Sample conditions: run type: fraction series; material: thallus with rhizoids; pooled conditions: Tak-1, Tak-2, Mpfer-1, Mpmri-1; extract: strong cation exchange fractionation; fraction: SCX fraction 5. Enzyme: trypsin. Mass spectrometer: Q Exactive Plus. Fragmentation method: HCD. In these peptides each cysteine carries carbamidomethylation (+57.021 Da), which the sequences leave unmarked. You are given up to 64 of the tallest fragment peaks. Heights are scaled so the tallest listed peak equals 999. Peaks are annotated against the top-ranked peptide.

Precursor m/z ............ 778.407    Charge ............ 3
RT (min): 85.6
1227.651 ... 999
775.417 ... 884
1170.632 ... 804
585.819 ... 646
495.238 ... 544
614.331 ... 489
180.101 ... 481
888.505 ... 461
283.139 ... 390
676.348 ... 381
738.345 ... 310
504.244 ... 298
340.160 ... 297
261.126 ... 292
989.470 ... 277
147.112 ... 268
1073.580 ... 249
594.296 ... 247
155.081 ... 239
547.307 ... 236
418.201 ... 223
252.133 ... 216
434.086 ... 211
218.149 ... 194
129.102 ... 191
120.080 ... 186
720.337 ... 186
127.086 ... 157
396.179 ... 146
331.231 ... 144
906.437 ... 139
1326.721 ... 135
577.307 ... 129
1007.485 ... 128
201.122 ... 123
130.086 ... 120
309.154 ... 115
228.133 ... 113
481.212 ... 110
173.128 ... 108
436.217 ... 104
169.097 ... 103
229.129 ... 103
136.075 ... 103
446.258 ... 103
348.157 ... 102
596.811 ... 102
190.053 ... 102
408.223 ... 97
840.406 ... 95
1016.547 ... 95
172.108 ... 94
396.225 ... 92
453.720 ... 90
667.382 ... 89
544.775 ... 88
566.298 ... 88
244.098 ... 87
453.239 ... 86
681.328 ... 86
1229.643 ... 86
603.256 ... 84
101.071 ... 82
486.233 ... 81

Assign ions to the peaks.
immonium Q 101.071, immonium F 120.080, internal GP-CO 127.086, y(1)-H2O 129.102, y(1)-NH3 130.086, y(1) 147.112, internal GP 155.081, internal PA 169.097, y(2)-NH3 201.122, y(2) 218.149, b(2) 261.126, internal PGQ 283.139, y(3) 331.231, internal GPGQ 340.160, b(3) 348.157, internal PGQI 396.225, y(4) 446.258, internal M(+15.99)SFV 481.212, y(5) 547.307, a(5) 566.298, y(11)-NH3^2 577.307, y(11)^2 585.819, b(5) 594.296, y(12)^2 614.331, y(6) 676.348, b(6) 681.328, b(7)-H2O 720.337, b(7) 738.345, y(7) 775.417, y(8) 888.505, b(9) 906.437, b(10)-H2O 989.470, b(10) 1007.485, y(10) 1073.580, y(11) 1170.632, y(12) 1227.651, y(13) 1326.721

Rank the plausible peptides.
IM(+15.99)SFVSGPATVGPGQIVETDLAK
Confidence: confident
Alternative assignments: -

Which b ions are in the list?
b2, b3, b5, b6, b7, b9 and b10.

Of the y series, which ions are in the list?
y1, y2, y3, y4, y5, y6, y7, y8, y10, y11, y12 and y13.

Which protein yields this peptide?
Protein transport protein SEC23 (AXG93_2884s1070, A0A176WLJ7), residues 305 to 327.